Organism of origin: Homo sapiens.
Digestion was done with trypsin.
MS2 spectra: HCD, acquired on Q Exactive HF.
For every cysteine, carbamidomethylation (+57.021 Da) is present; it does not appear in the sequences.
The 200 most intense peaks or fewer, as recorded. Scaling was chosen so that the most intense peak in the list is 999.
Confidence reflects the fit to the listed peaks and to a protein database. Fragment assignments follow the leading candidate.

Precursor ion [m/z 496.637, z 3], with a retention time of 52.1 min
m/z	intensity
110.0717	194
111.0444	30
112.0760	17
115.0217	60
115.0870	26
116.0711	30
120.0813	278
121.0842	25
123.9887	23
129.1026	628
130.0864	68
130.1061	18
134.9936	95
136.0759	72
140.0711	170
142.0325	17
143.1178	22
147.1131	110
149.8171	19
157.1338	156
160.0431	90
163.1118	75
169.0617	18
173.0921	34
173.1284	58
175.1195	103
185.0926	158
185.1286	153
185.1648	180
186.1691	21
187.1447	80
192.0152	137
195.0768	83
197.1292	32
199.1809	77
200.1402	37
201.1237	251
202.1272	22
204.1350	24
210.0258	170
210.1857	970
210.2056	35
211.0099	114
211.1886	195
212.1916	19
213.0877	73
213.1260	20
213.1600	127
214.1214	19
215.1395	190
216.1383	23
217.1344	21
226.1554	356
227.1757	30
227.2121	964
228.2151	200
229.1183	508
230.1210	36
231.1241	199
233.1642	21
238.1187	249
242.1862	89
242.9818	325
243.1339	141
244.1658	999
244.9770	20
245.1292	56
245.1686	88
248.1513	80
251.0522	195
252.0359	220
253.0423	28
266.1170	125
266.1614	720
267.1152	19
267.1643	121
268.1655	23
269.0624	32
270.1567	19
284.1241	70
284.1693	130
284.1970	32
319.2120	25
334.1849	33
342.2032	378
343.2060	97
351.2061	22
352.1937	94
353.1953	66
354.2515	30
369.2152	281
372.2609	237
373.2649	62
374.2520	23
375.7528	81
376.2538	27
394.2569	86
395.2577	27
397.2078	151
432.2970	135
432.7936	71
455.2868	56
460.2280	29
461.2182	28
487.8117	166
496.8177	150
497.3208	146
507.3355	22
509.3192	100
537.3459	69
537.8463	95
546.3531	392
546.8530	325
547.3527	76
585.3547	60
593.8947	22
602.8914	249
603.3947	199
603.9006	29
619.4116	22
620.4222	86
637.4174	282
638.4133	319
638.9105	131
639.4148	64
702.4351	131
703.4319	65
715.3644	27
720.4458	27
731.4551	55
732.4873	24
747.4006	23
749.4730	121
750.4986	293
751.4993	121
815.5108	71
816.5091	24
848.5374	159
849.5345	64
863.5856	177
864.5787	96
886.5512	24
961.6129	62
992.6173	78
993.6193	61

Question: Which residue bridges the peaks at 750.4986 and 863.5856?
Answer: The distance between the peaks is 113.0870, which fits the residue mass of leucine or isoleucine (L/I), 113.0841.

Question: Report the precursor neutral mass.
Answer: Mass (neutral) 1486.889 Da, computed as (m/z − 1.00728) × 3.

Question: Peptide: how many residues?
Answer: A total of 13 residues.

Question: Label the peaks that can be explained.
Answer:
H immonium	110.0717
y1-H2O+	129.1026
y1-NH3+	130.0864
y1-H2O+ isotope	130.1061
y1+	147.1131
a2+	185.0926
b2-H2O+	195.0768
b2+	213.0877
y2-H2O+	226.1554
y2+	244.1658
y2+ isotope	245.1686
b3-H2O+	266.1170
b3+	284.1241
internal ALV	284.1970
y5++	319.2120
internal LVE	342.2032
internal LVE isotope	343.2060
y3-H2O+	354.2515
a4+	369.2152
y3+	372.2609
y3+ isotope	373.2649
y6++	375.7528
y6++ isotope	376.2538
internal KHK	394.2569
internal KHK isotope	395.2577
b4+	397.2078
y7++	432.2970
internal LVEL	455.2868
y8-H2O++	487.8117
y4+	509.3192
y9-H2O++	537.3459
y9-NH3++	537.8463
y9++	546.3531
y9++ isotope	546.8530
y9++ 2nd isotope	547.3527
y10-H2O++	593.8947
y10++	602.8914
y10++ isotope	603.3947
y10++ 2nd isotope	603.9006
y5+	637.4174
y11++	638.4133
y11++ isotope	638.9105
y11++ 2nd isotope	639.4148
y6+	750.4986
y6+ isotope	751.4993
y7+	863.5856
y8+	992.6173
y8+ isotope	993.6193

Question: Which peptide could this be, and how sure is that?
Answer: [Gln->pyro-Glu]-QTALVELLKHKPK (0.99)

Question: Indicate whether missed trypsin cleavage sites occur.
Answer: Cleavage did not occur after K9; the total is 1.

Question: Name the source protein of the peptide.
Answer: Albumin (ALB, P02769, Bos taurus), residues 549 to 561.